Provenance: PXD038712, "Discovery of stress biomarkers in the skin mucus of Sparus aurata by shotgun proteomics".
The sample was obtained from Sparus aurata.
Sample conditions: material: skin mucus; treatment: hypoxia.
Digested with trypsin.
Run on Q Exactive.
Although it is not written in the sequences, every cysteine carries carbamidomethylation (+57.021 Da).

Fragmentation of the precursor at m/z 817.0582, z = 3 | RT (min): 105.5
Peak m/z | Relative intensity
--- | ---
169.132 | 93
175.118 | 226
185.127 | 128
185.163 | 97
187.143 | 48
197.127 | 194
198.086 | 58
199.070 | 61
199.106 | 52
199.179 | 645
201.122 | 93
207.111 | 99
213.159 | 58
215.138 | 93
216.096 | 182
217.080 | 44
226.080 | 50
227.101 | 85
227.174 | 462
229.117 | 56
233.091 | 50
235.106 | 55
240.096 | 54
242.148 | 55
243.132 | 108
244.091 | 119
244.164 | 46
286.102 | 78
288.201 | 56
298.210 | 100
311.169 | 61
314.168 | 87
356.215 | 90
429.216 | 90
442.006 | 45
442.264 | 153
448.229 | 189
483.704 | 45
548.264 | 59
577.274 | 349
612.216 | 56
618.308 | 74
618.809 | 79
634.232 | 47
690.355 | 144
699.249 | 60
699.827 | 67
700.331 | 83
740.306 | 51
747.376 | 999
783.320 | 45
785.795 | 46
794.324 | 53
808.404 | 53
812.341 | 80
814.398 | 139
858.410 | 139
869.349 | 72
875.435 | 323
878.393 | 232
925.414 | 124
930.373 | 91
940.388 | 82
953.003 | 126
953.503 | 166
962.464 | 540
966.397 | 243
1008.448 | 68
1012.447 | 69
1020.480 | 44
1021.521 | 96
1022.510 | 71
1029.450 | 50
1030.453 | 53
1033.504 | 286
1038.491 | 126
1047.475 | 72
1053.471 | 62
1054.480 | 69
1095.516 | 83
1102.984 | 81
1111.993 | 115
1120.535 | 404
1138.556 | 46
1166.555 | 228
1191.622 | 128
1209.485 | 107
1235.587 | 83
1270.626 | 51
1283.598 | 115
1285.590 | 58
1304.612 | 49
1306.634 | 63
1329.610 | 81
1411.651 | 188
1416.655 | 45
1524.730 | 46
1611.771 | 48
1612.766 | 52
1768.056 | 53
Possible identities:
1. ILEACGGHSIGAYSASQGIECIR (99%)
PTMs: only the fixed ones; Elemental formula: C102H165N31O35S2; Calculated mass: 2448.1526 Da; Precursor error: +0.1 ppm; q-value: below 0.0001; Observed mass: 2448.153 Da; Stretches of unproven order: A4-H8
Peak assignments: y1 +R (175.118), y2 +I (288.201), y3 +C (448.229), y4 +E (577.274), y5 +I (690.355), y6 +G (747.376), y7 +Q (875.435), y8 +S (962.464), y9 +A (1033.504), y10 +S (1120.535), y11 +Y (1283.598), y13 +GA (1411.651), y14 +I (1524.730), y15 +S (1611.771), y20^2 (1047.475), y21^2 +E (1111.993), b2 +IL (227.174), b3 +E (356.215), b9 (925.414), b10 +I (1038.491), b11 +G (1095.516), b11^2 (548.264), b12 +A (1166.555), b13 +Y (1329.610), b14 +S (1416.655), y7-NH3 (858.410), y7-H2O^2 (429.216), y21-H2O^2 (1102.984), b10-H2O (1020.480), b14-H2O^2 (699.827), a2 (199.179), a12 (1138.556), int. SQ-H2O (198.086), int. SI (201.122), int. AY-CO (207.111), int. LE-CO (215.138), int. SQ (216.096), int. AY (235.106), int. IGA (242.148), int. LE (243.132), int. LEA (314.168), b14-H2O^2 iso1 (700.331), y15 iso1 (1612.766)